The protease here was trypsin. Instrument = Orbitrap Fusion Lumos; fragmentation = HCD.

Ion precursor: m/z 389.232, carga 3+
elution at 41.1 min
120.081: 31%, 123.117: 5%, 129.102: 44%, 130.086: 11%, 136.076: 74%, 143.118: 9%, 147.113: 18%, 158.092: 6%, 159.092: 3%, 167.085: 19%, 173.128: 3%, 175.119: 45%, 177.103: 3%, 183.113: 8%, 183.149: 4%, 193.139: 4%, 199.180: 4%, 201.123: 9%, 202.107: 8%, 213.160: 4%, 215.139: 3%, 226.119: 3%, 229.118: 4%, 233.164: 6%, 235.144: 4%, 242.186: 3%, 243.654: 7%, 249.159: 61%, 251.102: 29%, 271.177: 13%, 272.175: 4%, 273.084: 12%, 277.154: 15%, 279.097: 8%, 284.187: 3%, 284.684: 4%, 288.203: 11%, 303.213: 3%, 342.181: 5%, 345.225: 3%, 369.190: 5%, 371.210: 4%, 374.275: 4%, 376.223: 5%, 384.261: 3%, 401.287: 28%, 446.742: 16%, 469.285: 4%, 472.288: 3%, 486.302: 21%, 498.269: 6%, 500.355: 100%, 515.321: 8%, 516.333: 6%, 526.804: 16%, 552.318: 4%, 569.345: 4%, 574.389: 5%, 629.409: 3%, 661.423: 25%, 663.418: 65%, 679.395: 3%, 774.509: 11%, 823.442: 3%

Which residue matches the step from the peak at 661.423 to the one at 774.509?
Gap 113.086: leucine or isoleucine (L/I), residue mass 113.084.

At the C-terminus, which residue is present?
Lysine, K.

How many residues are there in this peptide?
10 amino acid residues.

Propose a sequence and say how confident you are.
LDYLSSLKVK
Match confidence: 99%

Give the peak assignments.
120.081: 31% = none, 123.117: 5% = none, 129.102: 44% = y1-H2O, 130.086: 11% = y1-NH3, 136.076: 74% = Imm-Y, 143.118: 9% = none, 147.113: 18% = y1, 158.092: 6% = none, 159.092: 3% = none, 167.085: 19% = none, 173.128: 3% = none, 175.119: 45% = none, 177.103: 3% = none, 183.113: 8% = none, 183.149: 4% = none, 193.139: 4% = none, 199.180: 4% = none, 201.123: 9% = a2, 202.107: 8% = none, 213.160: 4% = none, 215.139: 3% = none, 226.119: 3% = none, 229.118: 4% = b2, 233.164: 6% = none, 235.144: 4% = none, 242.186: 3% = none, 243.654: 7% = none, 249.159: 61% = none, 251.102: 29% = none, 271.177: 13% = none, 272.175: 4% = none, 273.084: 12% = none, 277.154: 15% = none, 279.097: 8% = none, 284.187: 3% = none, 284.684: 4% = none, 288.203: 11% = none, 303.213: 3% = none, 342.181: 5% = none, 345.225: 3% = none, 369.190: 5% = none, 371.210: 4% = none, 374.275: 4% = y3, 376.223: 5% = none, 384.261: 3% = none, 401.287: 28% = none, 446.742: 16% = none, 469.285: 4% = y8++, 472.288: 3% = none, 486.302: 21% = none, 498.269: 6% = none, 500.355: 100% = none, 515.321: 8% = none, 516.333: 6% = none, 526.804: 16% = y9++, 552.318: 4% = none, 569.345: 4% = none, 574.389: 5% = y5, 629.409: 3% = none, 661.423: 25% = y6, 663.418: 65% = none, 679.395: 3% = none, 774.509: 11% = y7, 823.442: 3% = none

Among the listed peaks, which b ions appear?
b2.

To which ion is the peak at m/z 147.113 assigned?
Peak at m/z 147.113, assigned y1: the last residue (K), charge 1+.

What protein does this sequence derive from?
Amino acid transporter heavy chain SLC3A2 (SLC3A2, P08195), residues 248 to 257.

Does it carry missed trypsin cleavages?
The peptide has 1, after K8.